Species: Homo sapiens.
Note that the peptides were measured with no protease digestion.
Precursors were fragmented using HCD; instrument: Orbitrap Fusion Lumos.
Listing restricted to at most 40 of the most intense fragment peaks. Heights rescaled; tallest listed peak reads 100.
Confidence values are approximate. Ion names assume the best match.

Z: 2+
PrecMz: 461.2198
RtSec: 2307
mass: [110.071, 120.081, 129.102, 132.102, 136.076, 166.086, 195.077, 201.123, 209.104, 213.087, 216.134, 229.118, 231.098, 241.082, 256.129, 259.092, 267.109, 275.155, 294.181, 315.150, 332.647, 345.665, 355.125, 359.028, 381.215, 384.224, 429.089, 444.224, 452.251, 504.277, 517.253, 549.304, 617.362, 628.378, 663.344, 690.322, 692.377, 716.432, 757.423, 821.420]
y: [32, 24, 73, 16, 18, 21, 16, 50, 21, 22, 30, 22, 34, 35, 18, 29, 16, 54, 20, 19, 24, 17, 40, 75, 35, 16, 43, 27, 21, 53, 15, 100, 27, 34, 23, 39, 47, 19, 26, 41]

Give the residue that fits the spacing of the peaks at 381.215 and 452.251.
Here the gap is 71.036, a match for alanine (A) with its residue mass of 71.037.

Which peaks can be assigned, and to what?
- y5, 549.304
- y5(2+), 275.155
- b3-18, 355.125
- b2-18, 241.082
- y3, 381.215
- a2, 231.098
- b2, 259.092
- imm(F), 120.081
- y6, 663.344
- y4, 452.251
- y1, 166.086
- y2, 294.181
- int(PAS), 256.129
- int(PASK), 384.224

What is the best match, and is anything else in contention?
EENPASKF (prob. 99%)